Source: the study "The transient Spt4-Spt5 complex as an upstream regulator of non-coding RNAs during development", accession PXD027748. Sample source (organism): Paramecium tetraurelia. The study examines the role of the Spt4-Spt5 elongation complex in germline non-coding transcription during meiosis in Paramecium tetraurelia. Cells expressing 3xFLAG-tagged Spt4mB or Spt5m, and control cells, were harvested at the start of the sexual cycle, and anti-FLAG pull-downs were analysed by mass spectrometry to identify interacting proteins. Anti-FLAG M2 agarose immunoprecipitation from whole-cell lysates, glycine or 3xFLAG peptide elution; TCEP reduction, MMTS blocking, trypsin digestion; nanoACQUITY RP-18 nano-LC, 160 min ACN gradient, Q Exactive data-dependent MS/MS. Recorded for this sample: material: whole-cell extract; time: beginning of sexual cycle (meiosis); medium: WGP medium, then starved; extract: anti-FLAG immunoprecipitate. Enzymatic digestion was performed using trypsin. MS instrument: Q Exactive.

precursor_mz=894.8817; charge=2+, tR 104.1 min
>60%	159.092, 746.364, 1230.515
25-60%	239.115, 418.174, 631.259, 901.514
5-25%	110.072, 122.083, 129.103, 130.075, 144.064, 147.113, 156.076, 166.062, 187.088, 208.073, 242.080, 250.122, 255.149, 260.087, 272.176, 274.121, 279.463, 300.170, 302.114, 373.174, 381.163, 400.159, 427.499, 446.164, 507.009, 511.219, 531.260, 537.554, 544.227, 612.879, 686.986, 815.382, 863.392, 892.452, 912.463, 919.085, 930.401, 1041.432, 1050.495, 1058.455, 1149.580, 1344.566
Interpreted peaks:
y1 +K 147.11
y2 +C 250.12
y3 +M 381.16
y4 +Y 544.23
y5 +S 631.26
y7 +AI 815.38
y8 +D 930.40
y9 +Q 1058.46
y11 +GD 1230.52
b3 +GSD 260.09
b4 +W 446.16
y1-H2O 129.10
y9-NH3 1041.43
b3-H2O 242.08
a4 418.17
int. WL-CO 272.18
int. DW-CO 274.12
int. WL 300.17
int. DW 302.11
Imm-W 159.09
Putative peptide: GSDWLGDQDAISYMCK
Estimated probability: 99%
Molecular formula: C76H113N19O27S2 | Error: -0.3 ppm | Share of listed intensity explained: 53% | Bond coverage: 11 of 15 | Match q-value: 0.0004 | Observed mass: 1787.749 Da | Residues the ladder does not order: G1-D3, G6-D7, A10-I11